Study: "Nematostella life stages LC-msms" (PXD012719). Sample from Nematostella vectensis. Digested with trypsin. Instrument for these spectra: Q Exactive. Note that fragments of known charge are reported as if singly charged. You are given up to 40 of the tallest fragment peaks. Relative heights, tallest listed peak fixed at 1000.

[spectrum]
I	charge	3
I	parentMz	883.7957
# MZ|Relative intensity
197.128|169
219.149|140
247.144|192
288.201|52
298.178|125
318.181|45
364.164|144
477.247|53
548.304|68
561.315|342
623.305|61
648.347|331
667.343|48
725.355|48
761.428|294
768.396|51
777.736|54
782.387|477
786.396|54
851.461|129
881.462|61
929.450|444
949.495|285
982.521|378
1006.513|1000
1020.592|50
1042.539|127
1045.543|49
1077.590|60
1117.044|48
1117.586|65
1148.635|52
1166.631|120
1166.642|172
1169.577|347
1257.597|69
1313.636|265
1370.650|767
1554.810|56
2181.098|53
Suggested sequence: LTTPGATGSPVIAIGGSYGGMLSSWIR
How sure: good
PTMs: none | Precursor mass error: +0.8 ppm | Intensity explained: 65% | Bond coverage: 12 of 26 | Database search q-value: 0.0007 | Species: Nematostella vectensis | Precursor neutral mass: 2648.365 Da
Peak identities: [(1006.513, "y9"), (1370.650, "y13"), (982.521, "b11"), (1169.577, "y10"), (561.315, "y4"), (648.347, "y5"), (761.428, "y6"), (949.495, "y8"), (1313.636, "y12"), (1166.642, "b13"), (197.128, "b2-H2O"), (298.178, "b3-H2O"), (1077.590, "b12-H2O"), (786.396, "b9"), (288.201, "y2"), (1148.635, "b13-H2O"), (768.396, "b9-H2O")]